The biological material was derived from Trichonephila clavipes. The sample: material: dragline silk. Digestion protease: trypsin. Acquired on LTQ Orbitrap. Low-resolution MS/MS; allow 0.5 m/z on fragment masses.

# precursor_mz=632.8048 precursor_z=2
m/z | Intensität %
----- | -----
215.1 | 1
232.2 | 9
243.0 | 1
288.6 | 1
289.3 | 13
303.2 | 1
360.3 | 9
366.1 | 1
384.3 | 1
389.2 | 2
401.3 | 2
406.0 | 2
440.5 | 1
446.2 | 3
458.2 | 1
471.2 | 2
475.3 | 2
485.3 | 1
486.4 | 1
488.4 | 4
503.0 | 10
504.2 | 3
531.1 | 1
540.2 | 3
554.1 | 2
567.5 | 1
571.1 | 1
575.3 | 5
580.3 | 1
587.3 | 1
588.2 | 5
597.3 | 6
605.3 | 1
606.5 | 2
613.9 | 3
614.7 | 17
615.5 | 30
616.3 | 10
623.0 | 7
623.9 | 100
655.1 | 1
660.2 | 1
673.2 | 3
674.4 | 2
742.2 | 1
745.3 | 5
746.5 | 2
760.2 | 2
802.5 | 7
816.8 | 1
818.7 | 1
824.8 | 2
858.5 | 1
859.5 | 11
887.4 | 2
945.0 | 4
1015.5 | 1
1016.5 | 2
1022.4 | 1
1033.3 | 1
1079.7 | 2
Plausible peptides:
  QGGYGGLGSQGAGR (0.99)
Modified residues: none | Bond coverage: 8 of 13 | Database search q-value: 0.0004 | Observed mass: 1263.595 Da
Annotation: 232.2 (y2) | 360.3 (y4) | 389.2 (b4-NH3) | 446.2 (b5-NH3) | 488.4 (y5) | 503.0 (y11-H2O^2 or b6-NH3) | 540.2 (y12^2) | 575.3 (y6) | 615.5 (b7-H2O or y7-NH3) | 623.9 (precursor-H2O^2) | 673.2 (b8-NH3) | 745.3 (y8) | 746.5 (y8 13C) | 802.5 (y9) | 859.5 (y10) | 887.4 (b10-H2O) | 1016.5 (b12-NH3) | 1079.7 (y12)